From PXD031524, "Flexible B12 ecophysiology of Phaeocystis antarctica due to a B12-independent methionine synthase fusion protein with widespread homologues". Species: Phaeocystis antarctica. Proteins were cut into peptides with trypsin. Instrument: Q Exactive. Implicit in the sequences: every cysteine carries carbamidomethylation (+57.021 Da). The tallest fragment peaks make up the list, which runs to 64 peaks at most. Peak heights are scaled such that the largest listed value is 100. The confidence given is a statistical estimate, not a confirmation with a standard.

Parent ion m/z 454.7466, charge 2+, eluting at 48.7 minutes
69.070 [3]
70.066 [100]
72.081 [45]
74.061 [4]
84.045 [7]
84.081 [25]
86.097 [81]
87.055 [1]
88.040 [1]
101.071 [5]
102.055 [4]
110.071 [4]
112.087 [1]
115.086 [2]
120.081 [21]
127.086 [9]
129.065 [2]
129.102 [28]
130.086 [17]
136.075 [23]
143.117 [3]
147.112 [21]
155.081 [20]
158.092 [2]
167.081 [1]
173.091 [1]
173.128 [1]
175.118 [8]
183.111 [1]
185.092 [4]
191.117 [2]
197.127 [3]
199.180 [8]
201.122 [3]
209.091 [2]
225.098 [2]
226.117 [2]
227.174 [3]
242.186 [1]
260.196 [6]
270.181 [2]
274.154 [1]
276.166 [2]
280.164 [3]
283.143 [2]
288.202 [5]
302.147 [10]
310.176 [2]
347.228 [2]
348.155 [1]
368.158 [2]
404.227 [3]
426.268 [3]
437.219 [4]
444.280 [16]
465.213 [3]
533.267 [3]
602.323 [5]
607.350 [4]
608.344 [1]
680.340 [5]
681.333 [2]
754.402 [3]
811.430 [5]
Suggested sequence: PGFYPSLK - very high, 99%
Mods: none; Chemical formula: C45H65N9O11; Calculated mass: 907.4804 Da; Observed mass: 907.479 Da; Order not shown by the fragments: none
Assigned peaks:
m/z 70.066: imm(P)
m/z 84.081: imm(K-17)
m/z 86.097: imm(L/I)
m/z 120.081: imm(F)
m/z 127.086: a2
m/z 129.102: y1-18
m/z 130.086: y1-17
m/z 136.075: imm(Y)
m/z 147.112: y1
m/z 155.081: b2
m/z 167.081: int(PS-18)
m/z 173.128: int(SL-28)
m/z 183.111: int(SL-18)
m/z 185.092: int(PS)
m/z 201.122: int(SL)
m/z 242.186: y2-18
m/z 260.196: y2
m/z 274.154: a3
m/z 302.147: b3
m/z 347.228: y3
m/z 348.155: int(YPS)
m/z 368.158: int(GFY)
m/z 426.268: y4-18
m/z 437.219: a4
m/z 444.280: y4
m/z 465.213: b4
m/z 811.430: y7